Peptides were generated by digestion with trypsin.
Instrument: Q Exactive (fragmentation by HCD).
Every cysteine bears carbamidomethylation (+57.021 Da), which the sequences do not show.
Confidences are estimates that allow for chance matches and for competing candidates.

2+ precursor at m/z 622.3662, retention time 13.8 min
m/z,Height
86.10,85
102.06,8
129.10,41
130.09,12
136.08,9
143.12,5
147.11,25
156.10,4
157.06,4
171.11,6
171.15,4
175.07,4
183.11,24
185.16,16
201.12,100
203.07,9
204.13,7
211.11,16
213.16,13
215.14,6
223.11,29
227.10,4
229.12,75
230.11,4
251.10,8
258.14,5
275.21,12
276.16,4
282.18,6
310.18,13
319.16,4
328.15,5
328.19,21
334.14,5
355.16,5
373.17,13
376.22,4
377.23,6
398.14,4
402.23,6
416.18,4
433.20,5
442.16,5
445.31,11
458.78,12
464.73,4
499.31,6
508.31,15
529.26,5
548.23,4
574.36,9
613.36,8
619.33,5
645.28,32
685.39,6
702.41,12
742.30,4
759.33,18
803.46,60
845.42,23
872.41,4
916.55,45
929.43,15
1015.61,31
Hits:
1) EVVLTQEGLKK (0.99)
PTMs: none
Elemental formula: C55H98N14O18
Precursor error: -0.4 ppm
Share of listed intensity explained: 70%
Bonds covered: 8 of 10
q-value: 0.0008
Protein match: Transcription elongation factor GreA (greA, F4LSX9)
Position in protein: 5-15
Species: Tepidanaerobacter acetatoxydans
Order taken from the database: E1-V2, G8-L9
Peak annotations:
201.12: a2
86.10: immonium L/I
229.12: b2
803.46: y7
916.55: y8
129.10: y1-H2O
1015.61: y9
147.11: y1
328.19: b3
185.16: int VL-CO
211.11: b2-H2O
508.31: y9++
310.18: b3-H2O
213.16: int VL
458.78: y8++
275.21: y2
702.41: y6
130.09: y1-NH3
445.31: y4
574.36: y5
102.06: a1
613.36: parent-H2O++
402.23: y7++
215.14: int LT
685.39: y6-NH3
171.11: int GL
499.31: y9-H2O++
143.12: int GL-CO
230.11: int TQ
416.18: int TQEG